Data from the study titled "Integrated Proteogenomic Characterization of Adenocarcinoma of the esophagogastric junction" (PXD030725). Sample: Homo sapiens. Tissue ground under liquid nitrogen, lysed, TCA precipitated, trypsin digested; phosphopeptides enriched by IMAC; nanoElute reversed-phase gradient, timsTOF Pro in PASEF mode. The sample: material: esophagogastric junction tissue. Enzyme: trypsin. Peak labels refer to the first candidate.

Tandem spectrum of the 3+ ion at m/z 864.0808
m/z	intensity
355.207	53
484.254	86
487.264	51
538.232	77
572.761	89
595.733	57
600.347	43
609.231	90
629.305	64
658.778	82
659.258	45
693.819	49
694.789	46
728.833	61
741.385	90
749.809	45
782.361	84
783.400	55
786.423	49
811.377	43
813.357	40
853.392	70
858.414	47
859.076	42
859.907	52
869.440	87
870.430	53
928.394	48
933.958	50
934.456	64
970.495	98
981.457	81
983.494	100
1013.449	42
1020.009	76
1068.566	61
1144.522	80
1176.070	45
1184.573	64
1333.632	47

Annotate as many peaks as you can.
  355.207 y3 +AHK
  484.254 y4 +E
  741.385 y7 +GSI
  869.440 y8 +Q
  970.495 y9 +T
  1333.632 y12 +ESF
  538.232 b5
  782.361 b7 +ML
  853.392 b8 +A
  981.457 b9 +Q
  1144.522 b10 +Y
  572.761 b10++
  629.305 b11++ +I
  693.819 b12++ +E
  728.833 b13-NH3++
  858.414 precursor-NH3+++

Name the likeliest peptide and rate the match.
SHQGQMLAQYIESFTQGSIEAHK (very strong)

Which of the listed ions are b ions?
b5, b7, b8, b9, b10, b11 and b12.

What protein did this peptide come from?
Dipeptidyl peptidase 3 (DPP3, Q9NY33), residues 272 to 294.